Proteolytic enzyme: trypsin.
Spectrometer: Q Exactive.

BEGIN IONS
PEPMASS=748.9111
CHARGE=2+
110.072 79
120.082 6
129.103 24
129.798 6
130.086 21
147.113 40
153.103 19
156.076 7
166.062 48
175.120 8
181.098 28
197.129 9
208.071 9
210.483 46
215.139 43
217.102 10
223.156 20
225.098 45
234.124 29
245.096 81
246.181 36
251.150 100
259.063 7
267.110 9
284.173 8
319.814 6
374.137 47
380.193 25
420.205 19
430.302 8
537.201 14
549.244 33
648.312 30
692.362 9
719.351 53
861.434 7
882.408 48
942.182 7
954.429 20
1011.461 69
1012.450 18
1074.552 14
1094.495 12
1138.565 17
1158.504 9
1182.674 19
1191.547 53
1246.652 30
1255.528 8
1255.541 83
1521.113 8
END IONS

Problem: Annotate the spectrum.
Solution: 110.07 [imm. H], 129.10 [y1-H2O], 130.09 [y1-NH3], 147.11 [y1], 223.16 [a2], 246.18 [y2], 251.15 [b2], 380.19 [b3], 430.30 [y4], 692.36 [y12²⁺], 954.43 [b8], 1074.55 [b10-CH4SO], 1138.57 [b10], 1182.67 [y11-CH4SO]

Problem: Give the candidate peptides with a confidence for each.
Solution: {"IHEEM(ox)INALAIVK": "very strong"}